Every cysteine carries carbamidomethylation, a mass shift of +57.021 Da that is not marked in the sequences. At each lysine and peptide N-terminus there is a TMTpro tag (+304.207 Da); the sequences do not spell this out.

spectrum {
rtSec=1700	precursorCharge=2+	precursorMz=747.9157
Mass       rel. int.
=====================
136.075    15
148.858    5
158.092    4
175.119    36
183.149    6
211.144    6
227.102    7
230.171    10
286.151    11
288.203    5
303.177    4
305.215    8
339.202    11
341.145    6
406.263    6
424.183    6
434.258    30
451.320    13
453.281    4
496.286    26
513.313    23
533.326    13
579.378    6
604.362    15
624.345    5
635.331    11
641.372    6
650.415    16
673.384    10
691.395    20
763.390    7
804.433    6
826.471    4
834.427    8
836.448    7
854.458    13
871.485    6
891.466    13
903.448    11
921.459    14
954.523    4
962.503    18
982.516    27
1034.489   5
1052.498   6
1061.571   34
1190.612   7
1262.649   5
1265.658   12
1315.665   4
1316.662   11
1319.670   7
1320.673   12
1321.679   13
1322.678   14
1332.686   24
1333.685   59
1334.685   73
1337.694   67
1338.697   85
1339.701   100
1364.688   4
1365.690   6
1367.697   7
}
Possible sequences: {"EVASYQPLQR": "confident, 99%"}
Chemical formula: C60[13C]7H108N16[15N]2O20 | Share of listed intensity explained: 35% | Source protein: tRNA (cytosine(72)-C(5))-methyltransferase NSUN6 (NSUN6, Q8TEA1) | Protein positions: 343-352 | Protein's organism: Homo sapiens | Stretches of unproven order: P7-L8
Fragment matches:
175.119 y1
1061.571 y9
434.258 b1
982.516 b6
496.286 y4-NH3
513.313 y4
691.395 b4
962.503 y8
136.075 imm. Y
604.362 b3
533.326 b2
891.466 y7
854.458 b5
339.202 int. QPL
286.151 y2-NH3
673.384 b4-H2O
305.215 tag ion
836.448 b5-H2O
804.433 y6
641.372 y5
406.263 a1
624.345 y5-NH3
954.523 a6
303.177 y2
158.092 y1-NH3

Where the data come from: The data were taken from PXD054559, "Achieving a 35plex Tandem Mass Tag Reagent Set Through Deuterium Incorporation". The sample comes from Homo sapiens. The sample: material: cells. Digestion of the proteins employed trypsin. Tandem mass spectra were obtained by HCD.